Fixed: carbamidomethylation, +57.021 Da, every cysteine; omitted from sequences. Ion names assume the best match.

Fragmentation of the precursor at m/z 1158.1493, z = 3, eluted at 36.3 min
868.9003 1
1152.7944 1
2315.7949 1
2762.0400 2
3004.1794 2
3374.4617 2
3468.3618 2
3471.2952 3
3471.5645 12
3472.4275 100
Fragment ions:
- y25, 2762.0400
- y27, 3004.1794
- p, 3472.4275
ID: NGILAIEGTGSDVDDDMSGDEKQDNES(+79.97)NVDPR, probability 25%; alternatively NGILAIEGTGSDVDDDMS(+79.97)GDEKQDNESNVDPR, probability 15%; alternatively NGILAIEGTGS(+79.97)DVDDDMSGDEKQDNESNVDPR, probability 15%; alternatively NGILAIEGT(+79.97)GSDVDDDMSGDEKQDNESNVDPR, probability 5%

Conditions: Species: Homo sapiens. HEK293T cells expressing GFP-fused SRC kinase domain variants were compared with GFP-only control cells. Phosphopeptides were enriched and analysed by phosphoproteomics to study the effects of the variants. Experimental condition: strain: HEK293T; material: cell lysate; extract: TiO2 phosphopeptide enrichment; genotype: GFP only (control). The peptides result from digestion with trypsin.